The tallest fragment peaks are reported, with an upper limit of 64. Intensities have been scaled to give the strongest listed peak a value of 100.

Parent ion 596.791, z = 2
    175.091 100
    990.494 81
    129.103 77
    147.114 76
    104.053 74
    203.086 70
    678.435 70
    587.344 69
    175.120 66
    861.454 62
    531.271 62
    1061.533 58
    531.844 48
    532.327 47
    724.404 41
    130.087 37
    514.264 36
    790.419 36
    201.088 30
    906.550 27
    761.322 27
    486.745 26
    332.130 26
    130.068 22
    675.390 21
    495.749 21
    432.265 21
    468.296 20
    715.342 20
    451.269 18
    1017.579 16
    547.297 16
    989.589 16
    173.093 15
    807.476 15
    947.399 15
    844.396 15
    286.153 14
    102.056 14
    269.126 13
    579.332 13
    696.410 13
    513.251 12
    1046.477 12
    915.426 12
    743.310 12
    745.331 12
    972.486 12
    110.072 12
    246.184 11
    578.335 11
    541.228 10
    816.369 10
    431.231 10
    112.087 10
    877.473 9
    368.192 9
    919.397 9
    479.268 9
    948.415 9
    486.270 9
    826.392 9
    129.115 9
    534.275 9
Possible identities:
1. MAEADKDWVK	0.99
Elemental formula: C52H81N13O17S
Explained intensity: 57%
Cleavages seen: 9 of 9
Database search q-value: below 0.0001
From protein: Arsenite methyltransferase (DEACI_2790, A0A8S0Y0Q8)
Residues: 154-163
Species: Acididesulfobacillus acetoxydans
Observed mass: 1191.567 Da
Fragment assignments:
    175.091 100 = a2
    990.494 81 = y8
    129.103 77 = y1-H2O
    147.114 76 = y1
    104.053 74 = immonium M
    203.086 70 = b2
    678.435 70 = ?
    587.344 69 = ?
    175.120 66 = ?
    861.454 62 = y7
    531.271 62 = y9(2+)
    1061.533 58 = y9
    531.844 48 = ?
    532.327 47 = ?
    724.404 41 = ?
    130.087 37 = y1-NH3
    514.264 36 = ?
    790.419 36 = y6
    201.088 30 = internal AE
    906.550 27 = ?
    761.322 27 = b7
    486.745 26 = y8-H2O(2+)
    332.130 26 = b3
    130.068 22 = ?
    675.390 21 = y5
    495.749 21 = y8(2+)
    432.265 21 = y3
    468.296 20 = ?
    715.342 20 = ?
    451.269 18 = ?
    1017.579 16 = ?
    547.297 16 = y4
    989.589 16 = ?
    173.093 15 = internal AE-CO
    807.476 15 = ?
    947.399 15 = b8
    844.396 15 = ?
    286.153 14 = ?
    102.056 14 = immonium E
    269.126 13 = ?
    579.332 13 = ?
    696.410 13 = ?
    513.251 12 = ?
    1046.477 12 = b9
    915.426 12 = ?
    743.310 12 = b7-H2O
    745.331 12 = ?
    972.486 12 = y8-H2O
    110.072 12 = ?
    246.184 11 = y2
    578.335 11 = ?
    541.228 10 = ?
    816.369 10 = ?
    431.231 10 = y7(2+)
    112.087 10 = ?
    877.473 9 = ?
    368.192 9 = ?
    919.397 9 = ?
    479.268 9 = ?
    948.415 9 = ?
    486.270 9 = ?
    826.392 9 = ?
    129.115 9 = ?
    534.275 9 = ?
Looks chimeric with: ERVEPLPPVR, 2+, precursor 596.35. Ions: 175.120 [y1], 286.153 [b2], 468.296 [y4], 514.264 [b4], 678.435 [y6], 724.404 [b6], 807.476 [y7], 906.550 [y8], 1017.579 [b9]

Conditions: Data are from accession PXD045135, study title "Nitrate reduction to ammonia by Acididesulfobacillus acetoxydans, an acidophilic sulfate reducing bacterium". Species of origin: Acididesulfobacillus acetoxydans. Experimental condition: strain: DSM 29876; material: cells; medium: anoxic basal medium with glycerol and yeast extract; time: mid-exponential phase; treatment: sulfate as electron acceptor (20 mM sulfate). Proteins were subjected to digestion with trypsin. Tandem mass spectra were obtained on Orbitrap Exploris 480 by means of HCD fragmentation.